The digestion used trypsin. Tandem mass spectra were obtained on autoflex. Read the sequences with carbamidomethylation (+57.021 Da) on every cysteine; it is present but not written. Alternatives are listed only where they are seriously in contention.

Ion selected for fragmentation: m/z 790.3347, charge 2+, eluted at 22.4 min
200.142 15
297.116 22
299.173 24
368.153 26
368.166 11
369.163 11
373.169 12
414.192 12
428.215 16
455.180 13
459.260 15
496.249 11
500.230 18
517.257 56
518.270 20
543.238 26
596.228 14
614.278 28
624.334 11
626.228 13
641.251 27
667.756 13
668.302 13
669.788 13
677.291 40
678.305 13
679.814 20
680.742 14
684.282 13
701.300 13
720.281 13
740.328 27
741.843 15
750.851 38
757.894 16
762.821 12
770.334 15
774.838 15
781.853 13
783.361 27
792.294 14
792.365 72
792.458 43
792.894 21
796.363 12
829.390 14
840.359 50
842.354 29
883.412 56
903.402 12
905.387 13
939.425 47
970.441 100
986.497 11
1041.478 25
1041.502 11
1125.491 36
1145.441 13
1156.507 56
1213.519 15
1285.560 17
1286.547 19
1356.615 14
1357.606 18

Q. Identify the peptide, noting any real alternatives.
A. [-17.0265]-QQGASGEVYCPSGEK (prob. 0.99)

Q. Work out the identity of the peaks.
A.
517.257	y5
677.291	y6
840.359	y7
939.425	y8
1125.491	y10
297.116	b3
368.153	b4
455.180	b5
641.251	b7
740.328	b8
903.402	b9
500.230	y5-NH3
373.169	int(SGEV)